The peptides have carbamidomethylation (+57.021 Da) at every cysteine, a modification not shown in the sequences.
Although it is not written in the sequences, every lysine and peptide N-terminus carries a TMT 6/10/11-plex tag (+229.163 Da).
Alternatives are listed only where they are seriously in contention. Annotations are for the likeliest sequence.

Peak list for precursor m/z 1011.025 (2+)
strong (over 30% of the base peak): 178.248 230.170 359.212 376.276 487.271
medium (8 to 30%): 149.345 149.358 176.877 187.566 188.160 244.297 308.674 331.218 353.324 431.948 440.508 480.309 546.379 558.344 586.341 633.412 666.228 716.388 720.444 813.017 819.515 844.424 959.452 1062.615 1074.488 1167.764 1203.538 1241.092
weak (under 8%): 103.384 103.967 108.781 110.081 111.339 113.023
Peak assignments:
376.276: y1 +K
546.379: y3 +GL
633.412: y4 +S
720.444: y5 +S
819.515: y6 +V
359.212: b1 +E
487.271: b2 +Q
586.341: b3 +V
844.424: b5 +EE
959.452: b6 +D
331.218: a1
558.344: a3
230.170: intact tag
Possible sequences:
1. EQVEEDNEVSSGLK - confident, 99%
Chemical formula: C79[13C]8H143N19[15N]2O33 | Calculated monoisotopic mass: 2020.0366 Da | Explained intensity: 59% | Bonds covered: 10 of 13 | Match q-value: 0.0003 | Organism: Homo sapiens | Observed mass: 2020.035 Da | Order not fixed by the main ion series: N7-E8, G12-L13

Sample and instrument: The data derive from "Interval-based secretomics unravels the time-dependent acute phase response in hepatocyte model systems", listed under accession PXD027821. Sample: Homo sapiens. Experimental condition: material: secretome (cell culture supernatant). Protease used: trypsin. Instrument | Q Exactive.